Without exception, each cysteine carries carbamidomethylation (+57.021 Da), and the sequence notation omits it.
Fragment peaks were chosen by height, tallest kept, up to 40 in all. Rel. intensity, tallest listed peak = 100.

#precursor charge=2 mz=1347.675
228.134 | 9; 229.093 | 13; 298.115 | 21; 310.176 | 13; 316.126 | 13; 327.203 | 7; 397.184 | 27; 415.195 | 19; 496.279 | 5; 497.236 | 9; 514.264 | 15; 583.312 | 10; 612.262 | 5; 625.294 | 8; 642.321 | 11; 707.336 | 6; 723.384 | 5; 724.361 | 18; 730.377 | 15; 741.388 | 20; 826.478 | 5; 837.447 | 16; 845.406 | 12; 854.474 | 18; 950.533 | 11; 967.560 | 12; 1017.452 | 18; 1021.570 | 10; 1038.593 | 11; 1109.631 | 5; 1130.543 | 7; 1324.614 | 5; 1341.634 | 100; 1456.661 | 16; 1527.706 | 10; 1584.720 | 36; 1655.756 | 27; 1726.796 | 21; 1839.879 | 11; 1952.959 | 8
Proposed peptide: NNSVVQVLLAAGADPNLGDDFSSVYK with an M+1 precursor
Chance of being right: 0.90
Modified residues: none
Molecular formula: C118H185N31O41
Source protein: Mitochondrial disaggregase (CLPB, Q9H078)
Residues the ladder does not order: P15-N16, G18-D19, S23-V24, Y25-K26
Fragment ions: 310.176 y2, 496.279 y4, 583.312 y5, 730.377 y6, 845.406 y7, 1017.452 y9, 1130.543 y10, 1341.634 y12, 1456.661 y13, 1527.706 y14, 1584.720 y15, 1655.756 y16, 1726.796 y17, 1839.879 y18, 1952.959 y19, 229.093 b2, 316.126 b3, 415.195 b4, 514.264 b5, 642.321 b6, 741.388 b7, 854.474 b8, 967.560 b9, 1038.593 b10, 1109.631 b11, 1324.614 y12-NH3, 298.115 b3-H2O, 397.184 b4-H2O, 497.236 b5-NH3, 625.294 b6-NH3, 723.384 b7-H2O, 724.361 b7-NH3, 837.447 b8-NH3, 950.533 b9-NH3, 1021.570 b10-NH3, 826.478 a8, 228.134 internal VQ, 327.203 internal VVQ, 612.262 internal PNLGDD

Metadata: The origin of the sample is Homo sapiens. Experimental condition: material: kidney tissue; method: LC-MS/MS, Q Exactive HF. Protease used: trypsin. Fragmentation: HCD.